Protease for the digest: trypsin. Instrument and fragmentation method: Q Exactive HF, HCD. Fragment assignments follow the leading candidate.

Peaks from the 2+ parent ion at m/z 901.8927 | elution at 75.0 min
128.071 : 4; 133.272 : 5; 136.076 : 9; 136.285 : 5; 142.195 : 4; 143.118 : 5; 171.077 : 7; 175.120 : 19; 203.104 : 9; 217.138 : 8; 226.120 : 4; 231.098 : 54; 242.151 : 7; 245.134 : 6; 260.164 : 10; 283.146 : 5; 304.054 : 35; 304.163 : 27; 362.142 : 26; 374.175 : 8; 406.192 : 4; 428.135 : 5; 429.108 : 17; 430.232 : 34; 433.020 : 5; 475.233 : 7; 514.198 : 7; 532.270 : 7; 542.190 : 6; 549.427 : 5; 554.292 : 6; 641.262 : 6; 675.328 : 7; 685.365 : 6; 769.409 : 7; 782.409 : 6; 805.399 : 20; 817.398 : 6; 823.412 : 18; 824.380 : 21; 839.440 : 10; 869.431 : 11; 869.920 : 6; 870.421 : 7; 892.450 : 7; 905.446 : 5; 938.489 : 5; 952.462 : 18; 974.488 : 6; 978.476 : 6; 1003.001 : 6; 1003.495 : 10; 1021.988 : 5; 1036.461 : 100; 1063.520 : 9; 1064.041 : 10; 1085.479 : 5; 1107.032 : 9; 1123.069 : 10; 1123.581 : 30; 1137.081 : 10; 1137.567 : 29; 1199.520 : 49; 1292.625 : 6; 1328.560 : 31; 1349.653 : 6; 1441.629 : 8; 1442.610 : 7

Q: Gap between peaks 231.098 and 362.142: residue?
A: The spacing of 131.044 matches methionine (M), whose residue mass is 131.040.

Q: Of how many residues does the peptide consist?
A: 14 amino acid residues.

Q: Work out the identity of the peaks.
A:
- imm(Y), 136.08
- y1, 175.12
- a2, 203.10
- int ML-CO, 217.14
- b2, 231.10
- int ML, 245.13
- y2, 304.16
- b3, 362.14
- int EML, 374.18
- y4, 532.27
- y6, 824.38
- y8, 1036.46
- y9, 1199.52
- y10, 1328.56
- y11, 1441.63

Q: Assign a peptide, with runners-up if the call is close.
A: TEMLEYPDYELDER
Conf.: near certain

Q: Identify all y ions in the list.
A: y1, y2, y4, y6, y8, y9, y10 and y11.